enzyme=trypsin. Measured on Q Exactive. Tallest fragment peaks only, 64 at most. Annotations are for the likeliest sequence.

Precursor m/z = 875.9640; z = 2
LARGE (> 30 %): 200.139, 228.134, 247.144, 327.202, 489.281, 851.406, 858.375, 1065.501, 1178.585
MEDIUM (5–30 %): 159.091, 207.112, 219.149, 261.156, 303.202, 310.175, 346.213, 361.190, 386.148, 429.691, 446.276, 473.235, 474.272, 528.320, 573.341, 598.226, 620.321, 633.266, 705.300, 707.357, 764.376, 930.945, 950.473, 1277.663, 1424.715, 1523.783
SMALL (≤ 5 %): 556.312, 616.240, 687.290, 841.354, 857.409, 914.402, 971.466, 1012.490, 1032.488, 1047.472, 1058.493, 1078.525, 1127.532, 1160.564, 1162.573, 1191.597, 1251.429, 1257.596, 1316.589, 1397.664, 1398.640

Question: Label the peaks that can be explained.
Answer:
303.202,y3
489.281,y4
620.321,y5
707.357,y6
764.376,y7
851.406,y8
950.473,y9
1065.501,y10
1178.585,y11
1277.663,y12
1424.715,y13
1523.783,y14
228.134,b2
327.202,b3
474.272,b4
573.341,b5
1160.564,y11-H2O
310.175,b3-NH3
556.312,b5-NH3
200.139,a2
446.276,a4
219.149,int VF-CO
247.144,int VF
346.213,int VFV
159.091,W immonium

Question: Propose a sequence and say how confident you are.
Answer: NIVFVIDVSGSMWGVK (prob. 0.99)

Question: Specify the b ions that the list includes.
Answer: b2, b3, b4 and b5.

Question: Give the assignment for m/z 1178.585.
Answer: The ion y11 accounts for m/z 1178.585: the last 11 residues (IDVSGSMWGVK), charge 1+.